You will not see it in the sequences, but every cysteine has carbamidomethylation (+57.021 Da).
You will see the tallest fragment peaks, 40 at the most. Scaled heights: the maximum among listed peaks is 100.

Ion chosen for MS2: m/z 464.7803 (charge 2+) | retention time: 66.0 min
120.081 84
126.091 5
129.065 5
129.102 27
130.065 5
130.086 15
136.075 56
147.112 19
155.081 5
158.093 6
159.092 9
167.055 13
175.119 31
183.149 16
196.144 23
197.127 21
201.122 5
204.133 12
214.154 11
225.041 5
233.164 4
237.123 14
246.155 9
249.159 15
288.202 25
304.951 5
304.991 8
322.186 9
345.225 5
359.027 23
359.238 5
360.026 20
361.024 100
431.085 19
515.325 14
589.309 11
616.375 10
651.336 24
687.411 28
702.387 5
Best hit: QIASIIQR, 45% / QIALEKAR, 25%
Fragment annotation, taking the likeliest candidate:
* 175.12 = y1
* 687.41 = y6
* 214.15 = a2
* 616.38 = y5
* 158.09 = y1-NH3

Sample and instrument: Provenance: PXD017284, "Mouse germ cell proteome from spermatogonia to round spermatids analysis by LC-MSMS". The sample was prepared from Mus musculus. The sample: material: male germ cells; fraction: fraction 3. The protease here was trypsin. Instrument: Q Exactive HF, HCD.